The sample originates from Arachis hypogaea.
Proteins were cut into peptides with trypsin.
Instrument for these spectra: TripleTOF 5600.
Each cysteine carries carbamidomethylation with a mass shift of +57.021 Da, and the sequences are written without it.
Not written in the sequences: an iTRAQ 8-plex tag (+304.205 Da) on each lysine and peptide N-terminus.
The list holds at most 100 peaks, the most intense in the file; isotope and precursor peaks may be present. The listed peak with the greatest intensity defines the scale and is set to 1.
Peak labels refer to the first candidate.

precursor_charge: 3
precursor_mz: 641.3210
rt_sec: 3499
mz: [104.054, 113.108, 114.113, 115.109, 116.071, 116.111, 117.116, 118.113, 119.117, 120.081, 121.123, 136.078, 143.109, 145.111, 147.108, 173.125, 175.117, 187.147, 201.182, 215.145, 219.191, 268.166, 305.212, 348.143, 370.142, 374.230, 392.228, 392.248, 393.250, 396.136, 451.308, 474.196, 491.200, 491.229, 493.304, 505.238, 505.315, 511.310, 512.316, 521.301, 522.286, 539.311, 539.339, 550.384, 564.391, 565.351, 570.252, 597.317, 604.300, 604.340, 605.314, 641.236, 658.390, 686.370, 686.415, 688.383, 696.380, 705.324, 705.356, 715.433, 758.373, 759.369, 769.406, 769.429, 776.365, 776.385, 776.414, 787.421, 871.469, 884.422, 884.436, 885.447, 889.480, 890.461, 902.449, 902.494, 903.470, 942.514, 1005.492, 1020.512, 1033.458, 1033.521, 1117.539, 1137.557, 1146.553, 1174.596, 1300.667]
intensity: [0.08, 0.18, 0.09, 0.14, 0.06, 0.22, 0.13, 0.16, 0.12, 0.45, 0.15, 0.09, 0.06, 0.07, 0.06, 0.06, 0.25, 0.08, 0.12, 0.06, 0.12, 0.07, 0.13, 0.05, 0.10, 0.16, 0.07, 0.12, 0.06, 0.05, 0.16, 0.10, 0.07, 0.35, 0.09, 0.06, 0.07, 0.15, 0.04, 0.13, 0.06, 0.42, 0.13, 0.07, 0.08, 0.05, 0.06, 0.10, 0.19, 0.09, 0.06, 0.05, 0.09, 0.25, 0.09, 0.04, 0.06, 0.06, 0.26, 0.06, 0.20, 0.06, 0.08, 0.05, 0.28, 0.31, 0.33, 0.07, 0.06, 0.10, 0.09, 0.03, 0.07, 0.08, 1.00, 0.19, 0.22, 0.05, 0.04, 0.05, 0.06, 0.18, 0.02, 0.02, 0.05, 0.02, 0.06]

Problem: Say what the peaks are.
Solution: y_1 +R at 175.117; y_4 +SND at 491.229; y_5 +L at 604.300; y_6 +T at 705.356; y_7 +A at 776.385; y_8 +L at 889.480; y_9 +M at 1020.512; b_1 +S at 392.248; b_2 +F at 539.311; b_3 +F at 686.370; b_4 +T at 787.421; b_5 +D at 902.449; b_7 +ML at 1146.553; y_4-NH3 at 474.196; y_7-H2O at 758.373; y_8-H2O at 871.469; y_10-H2O at 1117.539; b_2-H2O at 521.301; b_4-H2O at 769.429; b_5-H2O at 884.436; b_9-H2O at 1300.667; a_2 at 511.310; a_3 at 658.390; imm M at 104.054; whole tag at 305.212; tag reporter at 113.108; tag reporter at 114.113; tag reporter at 115.109; tag reporter at 116.111; tag reporter at 117.116; tag reporter at 118.113; tag reporter at 119.117; b_1+i at 393.250; a_2+i at 512.316; b_5-H2O+i at 885.447

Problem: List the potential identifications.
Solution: SFFTDMLATLSNDR (high)

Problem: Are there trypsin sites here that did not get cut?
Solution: It has none.

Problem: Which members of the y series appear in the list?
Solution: y1, y4, y5, y6, y7, y8 and y9.

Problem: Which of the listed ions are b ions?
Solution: b1, b2, b3, b4, b5 and b7.

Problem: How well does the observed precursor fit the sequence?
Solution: The calculated m/z is 641.3259, so the error is -7.6 ppm.